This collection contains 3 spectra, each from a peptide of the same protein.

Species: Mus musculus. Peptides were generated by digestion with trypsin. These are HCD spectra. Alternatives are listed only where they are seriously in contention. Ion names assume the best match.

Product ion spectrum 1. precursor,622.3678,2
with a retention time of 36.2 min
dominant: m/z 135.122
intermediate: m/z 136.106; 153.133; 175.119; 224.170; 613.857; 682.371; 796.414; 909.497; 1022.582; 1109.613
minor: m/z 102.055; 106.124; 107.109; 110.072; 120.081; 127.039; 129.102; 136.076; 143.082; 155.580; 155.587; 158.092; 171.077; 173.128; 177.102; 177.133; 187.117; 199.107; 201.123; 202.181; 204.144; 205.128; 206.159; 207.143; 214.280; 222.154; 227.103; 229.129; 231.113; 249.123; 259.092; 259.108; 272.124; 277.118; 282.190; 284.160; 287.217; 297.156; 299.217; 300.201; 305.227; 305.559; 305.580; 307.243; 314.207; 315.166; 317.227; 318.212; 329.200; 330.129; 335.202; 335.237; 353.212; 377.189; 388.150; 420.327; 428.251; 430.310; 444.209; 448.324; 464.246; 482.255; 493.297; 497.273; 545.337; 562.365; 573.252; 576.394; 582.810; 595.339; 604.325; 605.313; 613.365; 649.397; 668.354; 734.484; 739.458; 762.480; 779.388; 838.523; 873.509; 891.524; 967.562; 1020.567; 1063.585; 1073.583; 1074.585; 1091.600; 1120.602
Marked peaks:
102.06  imm E
135.12  y1-H2O+
136.11  y1-NH3+
153.13  y1+
173.13  internal SL-CO
201.12  internal SL
204.14  b2-H2O+
205.13  b2-NH3+
206.16  y2-H2O+
207.14  y2-NH3+
222.15  b2+
224.17  y2+
259.09  internal EE
297.16  internal LNS-H2O
307.24  a3+
314.21  internal SLL
315.17  internal LNS
317.23  b3-H2O+
318.21  b3-NH3+
330.13  internal EEA
335.20  y3-H2O+
335.24  b3+
353.21  y3+
420.33  a4+
428.25  internal SLLN
430.31  b4-H2O+
444.21  internal NSLE
448.32  b4+
464.25  y4-H2O+
482.26  y4+
545.34  b5-NH3+
562.37  b5+
595.34  y5+
613.37  parent-H2O++
613.86  parent-NH3++
649.40  b6+
682.37  y6+
734.48  a7+
762.48  b7+
779.39  y7-NH3+
796.41  y7+
873.51  b8-H2O+
891.52  b8+
909.50  y8+
1020.57  b9+
1022.58  y9+
1073.58  b10-H2O+
1074.59  b10-NH3+
1091.60  b10+
1109.61  y10+
Peptide matches:
#1 K(+6.02)SLLNSLEEAK(+6.02): very high, 99%

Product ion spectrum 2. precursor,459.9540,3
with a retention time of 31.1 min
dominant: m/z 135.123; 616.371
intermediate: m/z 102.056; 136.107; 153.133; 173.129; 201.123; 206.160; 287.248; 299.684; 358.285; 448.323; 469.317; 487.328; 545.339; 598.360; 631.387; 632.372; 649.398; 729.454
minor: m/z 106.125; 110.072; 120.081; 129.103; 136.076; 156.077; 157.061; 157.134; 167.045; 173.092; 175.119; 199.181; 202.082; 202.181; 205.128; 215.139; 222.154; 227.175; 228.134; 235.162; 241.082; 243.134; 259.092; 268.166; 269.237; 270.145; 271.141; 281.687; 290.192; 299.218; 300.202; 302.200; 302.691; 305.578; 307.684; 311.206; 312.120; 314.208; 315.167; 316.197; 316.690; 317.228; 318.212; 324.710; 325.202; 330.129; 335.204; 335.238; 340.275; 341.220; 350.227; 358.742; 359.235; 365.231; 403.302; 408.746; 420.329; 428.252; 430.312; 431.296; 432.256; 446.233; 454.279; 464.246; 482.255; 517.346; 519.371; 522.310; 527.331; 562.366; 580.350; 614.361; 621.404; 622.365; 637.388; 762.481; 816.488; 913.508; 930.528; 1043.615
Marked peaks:
102.06  imm E
135.12  y1-H2O+
136.11  y1-NH3+
153.13  y1+
173.13  internal SL-CO
199.18  internal LL-CO
201.12  internal SL
202.08  internal NS
205.13  b2-NH3+
206.16  internal AK(+6.02)
215.14  internal LE-CO
222.15  b2+
227.18  internal LL
228.13  internal LN
235.16  y4-H2O++
241.08  internal EE-H2O
243.13  internal LE
259.09  internal EE
269.24  y2-H2O+
281.69  b5++
287.25  y2+
299.68  y5-H2O++
312.12  internal EEA-H2O
314.21  internal SLL
315.17  internal LNS
316.20  b6-H2O++
316.69  b6-NH3++
317.23  b3-H2O+
318.21  b3-NH3+
325.20  b6++
330.13  internal EEA
335.20  internal EAK(+6.02)
335.24  b3+
340.28  y3-H2O+
341.22  internal LLN
358.29  y3+
365.23  y6++
408.75  y7++
420.33  a4+
428.25  internal SLLN
430.31  b4-H2O+
431.30  b4-NH3+
448.32  b4+
454.28  parent-NH3+++
464.25  internal EEAK(+6.02)
469.32  y4-H2O+
487.33  y4+
522.31  y9++
545.34  b5-NH3+
562.37  b5+
598.36  y5-H2O+
616.37  y5+
621.40  a6+
622.37  y11++
631.39  b6-H2O+
632.37  b6-NH3+
649.40  b6+
729.45  y6+
762.48  b7+
816.49  y7+
913.51  y8-NH3+
930.53  y8+
1043.62  y9+
Peptide matches:
#1 K(+6.02)SLLNSLEEAK(+6.02)K(+6.02): very high, 99%

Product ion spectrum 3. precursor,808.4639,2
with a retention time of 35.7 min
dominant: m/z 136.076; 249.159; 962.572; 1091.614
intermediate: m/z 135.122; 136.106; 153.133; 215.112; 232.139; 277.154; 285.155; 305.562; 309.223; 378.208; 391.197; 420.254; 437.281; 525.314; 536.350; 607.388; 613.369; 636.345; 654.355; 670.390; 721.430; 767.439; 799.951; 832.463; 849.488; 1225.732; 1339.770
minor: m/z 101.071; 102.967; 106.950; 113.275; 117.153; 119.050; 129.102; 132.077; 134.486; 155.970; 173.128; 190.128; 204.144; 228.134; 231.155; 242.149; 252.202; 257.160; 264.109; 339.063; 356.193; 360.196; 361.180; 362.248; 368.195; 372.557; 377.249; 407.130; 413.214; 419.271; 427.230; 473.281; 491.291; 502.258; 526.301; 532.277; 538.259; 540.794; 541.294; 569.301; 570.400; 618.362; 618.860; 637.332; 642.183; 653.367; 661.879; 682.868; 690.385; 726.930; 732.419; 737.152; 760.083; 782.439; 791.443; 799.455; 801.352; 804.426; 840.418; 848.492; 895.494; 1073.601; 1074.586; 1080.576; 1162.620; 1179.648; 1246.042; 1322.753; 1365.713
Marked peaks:
101.07  imm Q
135.12  y1-H2O+
136.08  imm Y
136.11  y1-NH3+
153.13  y1+
228.13  internal IN
242.15  internal IQ
249.16  a2+
252.20  y2+
277.15  b2+
285.16  internal NAV
309.22  y3+
356.19  internal IQN
360.20  internal NK(+6.02)E-H2O
362.25  internal INK(+6.02)
377.25  internal K(+6.02)EI
378.21  internal NK(+6.02)E
391.20  b3+
413.21  internal QNAV
419.27  y4-H2O+
420.25  y4-NH3+
427.23  internal IQNA
437.28  y4+
473.28  y9-NH3++
491.29  internal INK(+6.02)E
525.31  b4+
532.28  b9-NH3++
536.35  y5+
540.79  b9++
541.29  b9++ 13C
607.39  y6+
613.37  y11++
636.35  b5-H2O+
637.33  b5-NH3+
654.36  b5+
661.88  y12-NH3++
670.39  y12++
682.87  b12++
721.43  y7+
726.93  y13++
767.44  b6+
799.46  parent-H2O++
799.95  parent-NH3++
832.46  y8-NH3+
849.49  y8+
895.49  b7+
962.57  y9+
1073.60  y10-H2O+
1074.59  y10-NH3+
1080.58  b9+
1091.61  y10+
1162.62  b10-NH3+
1179.65  b10+
1225.73  y11+
1322.75  y12-NH3+
1339.77  y12+
Peptide matches:
#1 YINK(+6.02)EIQNAVQGVK(+6.02): very high, 99%

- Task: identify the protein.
  Clusterin (Clu, Q06890).

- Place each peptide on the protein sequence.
  YINKEIQNAVQGVK (40-53), KSLLNSLEEAK (67-77), KSLLNSLEEAKK (67-78).

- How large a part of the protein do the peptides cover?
  They account for 26 of the protein's 448 residues (6%).